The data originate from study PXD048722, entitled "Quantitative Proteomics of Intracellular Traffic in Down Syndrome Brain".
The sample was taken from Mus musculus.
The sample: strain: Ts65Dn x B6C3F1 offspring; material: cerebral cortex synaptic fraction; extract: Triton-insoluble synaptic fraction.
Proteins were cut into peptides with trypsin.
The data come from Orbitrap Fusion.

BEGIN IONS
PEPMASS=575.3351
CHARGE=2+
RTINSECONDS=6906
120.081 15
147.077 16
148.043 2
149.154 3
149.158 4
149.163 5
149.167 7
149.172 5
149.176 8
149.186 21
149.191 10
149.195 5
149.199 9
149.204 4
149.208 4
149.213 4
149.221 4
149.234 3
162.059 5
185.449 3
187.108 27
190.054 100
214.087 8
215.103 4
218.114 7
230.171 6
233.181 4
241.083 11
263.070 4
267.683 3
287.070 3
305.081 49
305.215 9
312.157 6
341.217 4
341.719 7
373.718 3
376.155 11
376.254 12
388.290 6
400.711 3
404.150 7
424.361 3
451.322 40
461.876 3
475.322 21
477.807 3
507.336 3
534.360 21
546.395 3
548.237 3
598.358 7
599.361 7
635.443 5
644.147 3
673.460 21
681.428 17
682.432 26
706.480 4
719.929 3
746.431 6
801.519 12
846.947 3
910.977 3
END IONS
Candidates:
  [TMTpro]-AVVVQMAQ [strong]
Modifications: a TMTpro tag on the N-terminus
Monoisotopic mass: 1148.6548 Da
Mass error: +0.7 ppm
Explained intensity: 16%
Bonds covered: 6 of 7
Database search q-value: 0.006
Residues whose order the peaks leave open: none
Explained peaks: 147.077 -> y1 | 218.114 -> y2 | 376.254 -> b1 | 475.322 -> b2 | 673.460 -> b4 | 801.519 -> b5 | 546.395 -> a3 | 305.215 -> tag ion